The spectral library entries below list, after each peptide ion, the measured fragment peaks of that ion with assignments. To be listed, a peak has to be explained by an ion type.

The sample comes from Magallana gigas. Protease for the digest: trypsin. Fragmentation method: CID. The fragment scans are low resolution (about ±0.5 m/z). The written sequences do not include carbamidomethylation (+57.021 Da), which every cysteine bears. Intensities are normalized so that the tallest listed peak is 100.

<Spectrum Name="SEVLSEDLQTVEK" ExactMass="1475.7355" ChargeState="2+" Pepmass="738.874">
<masses>730.09 1048.49 1049.48 631.08 832.48 1161.58 476.33 961.47 1001.48 1162.60 316.21 717.46 604.38 962.47 622.07 873.43 833.47 1201.56 429.30 1330.62 1183.55 1002.48 276.19 627.36 718.47 760.44 217.10 1202.54 477.26 1331.67 1102.51 516.26 605.39 1103.50 645.39 983.50 375.26 695.39 1260.65 874.50 855.42 1261.63 498.27 1031.48 1030.47 586.39 761.37</masses>
<heights>100 66 36 34 28 28 28 25 20 19 18 16 15 13 13 12 12 11 11 11 10 9 8 8 8 7 7 7 7 7 7 6 6 5 5 5 5 5 5 4 4 4 4 4 3 3 3</heights>
<ann>"parent-H2O++" "y9" "y9 13C" "y11++" "y7" "y10" "y4" "y8" "b9" "y10 13C" "b3" "y6" "y5" "y8 13C" "y11-H2O++" "b8" "y7 13C" "b11" "b4" "b12" "b11-H2O" "b9 13C" "y2" "b6-H2O" "y6 13C" "b7" "b2" "b11 13C" "y4 13C" "b12 13C" "b10" "b5" "y5 13C" "b10 13C" "b6" "b9-H2O" "y3" "y12++" "y11" "b8 13C" "b8-H2O" "y11 13C" "b5-H2O" "y9-NH3" "y9-H2O" "y5-H2O" "b7 13C"</ann>
</Spectrum>
How sure: firm, 99%

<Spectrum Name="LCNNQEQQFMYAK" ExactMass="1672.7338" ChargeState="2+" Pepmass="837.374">
<masses>659.33 1400.59 1044.49 787.39 512.24 381.28 915.42 1401.60 700.98 1045.40 828.22 1286.59 1145.49 916.44 1172.52 1276.46 1293.54 1457.50 1456.50 1162.49 630.27 613.22 1287.57 742.22 998.36 660.41 1015.44 1439.55 788.50 1173.54 898.45 1294.59 870.33 1146.42 274.24 1527.71 1277.46 759.40 1016.50 1440.58 999.39 382.37 513.29 1163.44 502.26 631.32 887.36 1269.57 1528.54 612.37 246.22</masses>
<heights>100 89 86 80 75 67 67 49 49 46 43 37 36 33 32 31 30 28 27 27 25 23 23 23 20 19 19 19 19 18 18 18 18 17 17 16 16 14 13 13 13 11 11 10 10 10 9 8 8 8 7</heights>
<ann>"y5" "y11" "y8" "y6" "y4" "y3" "y7" "y11 13C" "y11++" "y8 13C" "parent-H2O++" "y10" "b9-NH3" "y7 13C" "y9" "b10-NH3" "b10" "b11 13C" "b11" "b9" "b5" "b5-NH3" "y10 13C" "b6-NH3" "b8-NH3" "y5 13C" "b8" "b11-NH3" "y6 13C" "y9 13C" "y7-NH3" "b10 13C" "b7-NH3" "b9-NH3 13C" "b2" "b12" "b10-NH3 13C" "b6" "b8 13C" "b11-NH3 13C" "b8-NH3 13C" "y3 13C" "y4 13C" "b9 13C" "b4" "b5 13C" "b7" "y10-NH3" "b12 13C" "b5-H2O" "a2"</ann>
</Spectrum>
How sure: firm, 99%

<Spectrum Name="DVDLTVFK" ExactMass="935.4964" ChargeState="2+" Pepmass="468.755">
<masses>722.42 187.15 215.16 459.69 494.35 607.42 302.32 330.25 443.31 723.39 294.30 393.32 625.34 790.39</masses>
<heights>100 23 16 15 7 7 4 3 3 3 2 2 2 2</heights>
<ann>"y6" "a2" "b2" "parent-H2O++" "y4" "y5" "a3" "b3" "b4" "y6 13C" "y2" "y3" "b6-H2O" "b7"</ann>
</Spectrum>
How sure: firm, 99%

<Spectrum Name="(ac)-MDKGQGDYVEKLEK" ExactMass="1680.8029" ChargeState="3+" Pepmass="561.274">
<masses>455.08 755.08 633.47 774.43 646.53 745.57 517.32 746.54 775.46</masses>
<heights>100 80 72 65 54 38 29 24 18</heights>
<ann>"y7++" "y13++" "y11++" "b7" "y5" "y6" "y4" "y6 13C" "b7 13C"</ann>
</Spectrum>
How sure: firm, 99%

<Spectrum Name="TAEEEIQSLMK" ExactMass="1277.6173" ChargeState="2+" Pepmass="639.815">
<masses>630.53 606.32 478.25 719.37 553.89 1106.50 977.41 848.45 801.29 607.49 720.38 673.32 1132.44 542.26 1107.43 978.46 278.19 479.30 849.42 431.21 391.23 413.23 1133.48 1001.37 783.36</masses>
<heights>100 38 30 28 27 23 22 21 17 17 13 12 12 12 11 11 9 9 9 8 7 7 7 7 7</heights>
<ann>"parent-H2O++" "y5" "y4" "y6" "y9++" "y9" "y8" "y7" "b7" "y5 13C" "y6 13C" "b6" "b10" "b5-H2O" "y9 13C" "y8 13C" "y2" "y4 13C" "y7 13C" "b4" "y3" "b4-H2O" "b10 13C" "b9" "b7-H2O"</ann>
</Spectrum>
How sure: firm, 99%